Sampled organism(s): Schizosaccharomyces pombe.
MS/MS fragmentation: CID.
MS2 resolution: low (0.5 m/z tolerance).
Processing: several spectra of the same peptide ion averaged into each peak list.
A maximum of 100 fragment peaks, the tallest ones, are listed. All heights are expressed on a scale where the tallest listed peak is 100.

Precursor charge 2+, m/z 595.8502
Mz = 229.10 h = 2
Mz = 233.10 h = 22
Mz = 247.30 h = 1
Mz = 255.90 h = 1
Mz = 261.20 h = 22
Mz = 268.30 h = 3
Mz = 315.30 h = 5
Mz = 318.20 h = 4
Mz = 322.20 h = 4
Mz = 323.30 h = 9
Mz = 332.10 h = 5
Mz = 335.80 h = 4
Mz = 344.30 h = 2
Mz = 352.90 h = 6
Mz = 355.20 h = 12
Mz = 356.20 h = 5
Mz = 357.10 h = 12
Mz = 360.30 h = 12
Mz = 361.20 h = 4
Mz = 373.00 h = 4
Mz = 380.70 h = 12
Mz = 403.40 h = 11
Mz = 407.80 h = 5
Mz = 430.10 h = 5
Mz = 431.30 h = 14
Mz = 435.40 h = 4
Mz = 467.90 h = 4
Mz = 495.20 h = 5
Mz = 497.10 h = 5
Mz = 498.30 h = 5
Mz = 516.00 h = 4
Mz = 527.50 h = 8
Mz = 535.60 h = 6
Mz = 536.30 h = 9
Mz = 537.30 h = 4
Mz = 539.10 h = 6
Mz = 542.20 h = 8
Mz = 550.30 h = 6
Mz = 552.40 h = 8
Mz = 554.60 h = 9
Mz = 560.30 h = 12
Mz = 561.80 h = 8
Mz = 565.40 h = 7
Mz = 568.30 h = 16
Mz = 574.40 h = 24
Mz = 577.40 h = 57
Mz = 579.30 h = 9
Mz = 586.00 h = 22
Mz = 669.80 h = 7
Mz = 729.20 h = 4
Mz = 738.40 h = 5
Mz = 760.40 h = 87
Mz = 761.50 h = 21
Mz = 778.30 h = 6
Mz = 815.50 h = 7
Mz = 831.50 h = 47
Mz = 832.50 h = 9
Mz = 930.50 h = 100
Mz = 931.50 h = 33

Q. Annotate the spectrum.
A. 233.10 (a2) | 261.20 (b2) | 322.20 (y2) | 323.30 (y5-H2O++) | 360.30 (b3) | 380.70 (y6++) | 431.30 (b4) | 435.40 (y3) | 550.30 (y4) | 738.40 (b7-H2O) | 760.40 (y6) | 761.50 (y6 isotope) | 831.50 (y7) | 832.50 (y7 isotope) | 930.50 (y8) | 931.50 (y8 isotope)

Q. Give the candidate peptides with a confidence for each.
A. FIVAPLDLFR, confident

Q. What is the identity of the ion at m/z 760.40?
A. m/z 760.40 is assigned as y6, that is, the last 6 residues (PLDLFR), charge 1+.

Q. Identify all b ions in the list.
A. b2, b3 and b4.

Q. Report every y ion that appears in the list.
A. y2, y3, y4, y6, y7 and y8.

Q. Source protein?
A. Uncharacterized PH domain-containing protein C19A8.02 (SPAC19A8.02, O13818), residues 118 to 127.